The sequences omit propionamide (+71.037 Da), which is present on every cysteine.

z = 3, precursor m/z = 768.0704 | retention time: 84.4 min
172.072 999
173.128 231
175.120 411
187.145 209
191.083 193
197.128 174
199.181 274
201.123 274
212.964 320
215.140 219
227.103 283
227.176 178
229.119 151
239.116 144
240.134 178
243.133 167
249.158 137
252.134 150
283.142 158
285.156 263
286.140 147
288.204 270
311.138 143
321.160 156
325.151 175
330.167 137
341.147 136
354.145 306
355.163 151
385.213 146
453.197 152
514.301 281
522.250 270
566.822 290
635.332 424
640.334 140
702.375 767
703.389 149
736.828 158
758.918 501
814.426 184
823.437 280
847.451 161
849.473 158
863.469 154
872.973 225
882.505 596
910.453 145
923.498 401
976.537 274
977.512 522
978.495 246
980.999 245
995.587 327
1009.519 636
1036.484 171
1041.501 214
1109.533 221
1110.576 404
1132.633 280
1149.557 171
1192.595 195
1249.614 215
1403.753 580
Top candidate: GNLGDTVELPCHLLPSAPEIR
P(correct): 0.99
Modifications: only the fixed ones; Molecular formula: C100H164N28O32S; Calculated mass: 2301.1787 Da; Mass error: +4.6 ppm; Explained intensity: 64%; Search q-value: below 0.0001; Order not shown by the fragments: G1-N2, P10-C11, P15-A17, P18-E19
Assignments:
172.072 999 b2
173.128 231 int. TV-CO
175.120 411 y1
187.145 209 unassigned
191.083 193 unassigned
197.128 174 unassigned
199.181 274 int. LL-CO
201.123 274 int. TV
212.964 320 unassigned
215.140 219 int. EL-CO
227.103 283 int. PE
227.176 178 int. LL
229.119 151 int. VE
239.116 144 unassigned
240.134 178 unassigned
243.133 167 int. EL
249.158 137 unassigned
252.134 150 unassigned
283.142 158 unassigned
285.156 263 b3
286.140 147 int. LGD
288.204 270 y2
311.138 143 unassigned
321.160 156 unassigned
325.151 175 b4-NH3
330.167 137 int. TVE
341.147 136 unassigned
354.145 306 unassigned
355.163 151 unassigned
385.213 146 y7++
453.197 152 unassigned
514.301 281 y4
522.250 270 int. LPCH
566.822 290 y10++
635.332 424 int. PCHLL
640.334 140 unassigned
702.375 767 y12++
703.389 149 unassigned
736.828 158 unassigned
758.918 501 y13++
814.426 184 y14-H2O++
823.437 280 y14++
847.451 161 unassigned
849.473 158 unassigned
863.469 154 unassigned
872.973 225 y15++
882.505 596 y8
910.453 145 unassigned
923.498 401 y16++
976.537 274 unassigned
977.512 522 unassigned
978.495 246 b10-H2O
980.999 245 y17++
995.587 327 y9
1009.519 636 y18++
1036.484 171 unassigned
1041.501 214 unassigned
1109.533 221 unassigned
1110.576 404 unassigned
1132.633 280 y10
1149.557 171 unassigned
1192.595 195 unassigned
1249.614 215 unassigned
1403.753 580 y12

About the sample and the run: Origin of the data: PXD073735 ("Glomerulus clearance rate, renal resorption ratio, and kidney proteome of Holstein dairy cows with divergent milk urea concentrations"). Organism(s): Bos taurus. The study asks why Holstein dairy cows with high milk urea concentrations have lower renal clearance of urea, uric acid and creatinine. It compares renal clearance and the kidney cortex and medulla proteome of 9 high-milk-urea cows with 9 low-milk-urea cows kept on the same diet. Sample conditions: strain: German Holstein; material: kidney cortex and medulla; medium: total mixed ration, 15% crude protein. Digestion enzyme: trypsin. Tandem mass spectra were obtained on Q Exactive HF.